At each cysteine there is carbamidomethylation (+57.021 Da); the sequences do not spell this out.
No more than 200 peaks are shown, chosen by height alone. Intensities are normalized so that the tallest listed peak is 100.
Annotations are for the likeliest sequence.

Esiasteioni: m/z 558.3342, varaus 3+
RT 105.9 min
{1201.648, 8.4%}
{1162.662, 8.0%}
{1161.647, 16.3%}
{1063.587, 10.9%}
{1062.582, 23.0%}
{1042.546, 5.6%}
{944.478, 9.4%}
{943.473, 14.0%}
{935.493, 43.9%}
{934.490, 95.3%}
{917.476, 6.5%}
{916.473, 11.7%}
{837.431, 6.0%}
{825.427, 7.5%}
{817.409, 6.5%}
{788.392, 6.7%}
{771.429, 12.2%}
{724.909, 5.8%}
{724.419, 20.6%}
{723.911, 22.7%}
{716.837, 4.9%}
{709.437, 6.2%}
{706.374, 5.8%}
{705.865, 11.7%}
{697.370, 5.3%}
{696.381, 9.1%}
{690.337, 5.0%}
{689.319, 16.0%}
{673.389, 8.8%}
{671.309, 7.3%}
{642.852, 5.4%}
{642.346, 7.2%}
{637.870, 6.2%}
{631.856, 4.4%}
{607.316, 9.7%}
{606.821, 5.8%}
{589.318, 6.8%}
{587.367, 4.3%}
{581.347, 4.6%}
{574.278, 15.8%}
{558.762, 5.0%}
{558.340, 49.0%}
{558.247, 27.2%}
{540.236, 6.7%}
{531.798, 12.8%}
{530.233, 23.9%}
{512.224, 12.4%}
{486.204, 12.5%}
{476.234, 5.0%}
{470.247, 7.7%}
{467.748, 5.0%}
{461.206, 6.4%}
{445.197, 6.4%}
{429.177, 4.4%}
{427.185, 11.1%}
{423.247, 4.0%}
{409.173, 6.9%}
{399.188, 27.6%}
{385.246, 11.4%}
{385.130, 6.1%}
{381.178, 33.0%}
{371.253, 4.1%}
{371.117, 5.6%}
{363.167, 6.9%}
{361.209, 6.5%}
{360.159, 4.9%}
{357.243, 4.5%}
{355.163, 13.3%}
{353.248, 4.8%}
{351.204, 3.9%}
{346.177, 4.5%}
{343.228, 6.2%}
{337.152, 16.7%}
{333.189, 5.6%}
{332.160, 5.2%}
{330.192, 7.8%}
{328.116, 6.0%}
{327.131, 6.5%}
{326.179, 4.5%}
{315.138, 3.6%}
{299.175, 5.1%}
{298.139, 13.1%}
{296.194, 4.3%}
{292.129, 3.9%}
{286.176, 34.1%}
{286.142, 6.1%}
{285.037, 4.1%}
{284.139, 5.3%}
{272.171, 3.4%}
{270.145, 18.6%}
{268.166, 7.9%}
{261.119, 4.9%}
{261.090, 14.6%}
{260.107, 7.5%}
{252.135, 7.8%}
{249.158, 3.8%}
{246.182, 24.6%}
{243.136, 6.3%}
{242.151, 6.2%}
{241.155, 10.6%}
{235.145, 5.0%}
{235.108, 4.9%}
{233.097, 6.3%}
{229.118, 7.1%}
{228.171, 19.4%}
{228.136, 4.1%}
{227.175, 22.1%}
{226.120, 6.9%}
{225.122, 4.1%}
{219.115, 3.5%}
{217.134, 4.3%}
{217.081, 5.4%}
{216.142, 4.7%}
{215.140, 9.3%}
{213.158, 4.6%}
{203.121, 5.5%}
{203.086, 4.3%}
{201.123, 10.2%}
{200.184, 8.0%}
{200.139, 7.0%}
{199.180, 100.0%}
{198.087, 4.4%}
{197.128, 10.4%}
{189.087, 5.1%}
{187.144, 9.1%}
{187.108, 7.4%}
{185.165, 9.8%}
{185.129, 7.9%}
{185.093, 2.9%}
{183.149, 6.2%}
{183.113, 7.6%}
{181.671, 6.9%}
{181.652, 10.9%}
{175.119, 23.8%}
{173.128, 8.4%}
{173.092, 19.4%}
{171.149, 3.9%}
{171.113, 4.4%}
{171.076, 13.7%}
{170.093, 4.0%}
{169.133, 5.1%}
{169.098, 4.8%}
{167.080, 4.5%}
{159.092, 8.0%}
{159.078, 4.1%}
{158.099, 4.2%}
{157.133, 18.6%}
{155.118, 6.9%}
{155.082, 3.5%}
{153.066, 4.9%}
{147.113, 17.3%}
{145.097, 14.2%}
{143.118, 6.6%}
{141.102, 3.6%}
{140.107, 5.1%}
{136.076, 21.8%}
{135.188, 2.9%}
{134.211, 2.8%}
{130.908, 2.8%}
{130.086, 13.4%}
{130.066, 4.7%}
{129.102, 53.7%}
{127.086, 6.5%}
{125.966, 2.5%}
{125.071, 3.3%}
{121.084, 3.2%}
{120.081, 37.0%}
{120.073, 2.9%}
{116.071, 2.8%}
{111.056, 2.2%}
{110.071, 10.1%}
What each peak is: imm(F) at 120.081, imm(F)+i at 121.084, y(1)-H2O at 129.102, y(1)-NH3 at 130.086, y(1) at 147.113, a(2) at 199.180, a(2)+i at 200.184, b(2) at 227.175, y(2)-H2O at 228.171, y(2) at 246.182, internal ITA-H2O at 268.166, internal ITA at 286.176, internal PFT at 346.177, y(3) at 361.209, internal TAIV at 385.246, y(8)²⁺ at 467.748, y(4) at 476.234, y(9)²⁺ at 531.798, y(5) at 589.318, y(11)²⁺ at 637.870, y(12)²⁺ at 673.389, y(13)²⁺ at 723.911, y(13)²⁺+i at 724.419, y(7) at 837.431, y(8)-H2O at 916.473, y(8)-H2O+i at 917.476, y(8) at 934.490, y(8)+i at 935.493, y(9) at 1062.582, y(9)+i at 1063.587, y(10) at 1161.647
Best candidate: LITAIVKPFTLDDVK
Confidence in the match: very high
PTMs: none; Theoretical neutral mass: 1671.9811 Da; Matched intensity: 37%; Organism: Mycobacterium tuberculosis; Stretches of unproven order: F9-T10

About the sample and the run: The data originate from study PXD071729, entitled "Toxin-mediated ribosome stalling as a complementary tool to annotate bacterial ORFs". In terms of species, the sample is from Mycobacterium tuberculosis H37Rv. The enzyme used for digestion was trypsin. Acquired on Orbitrap Eclipse.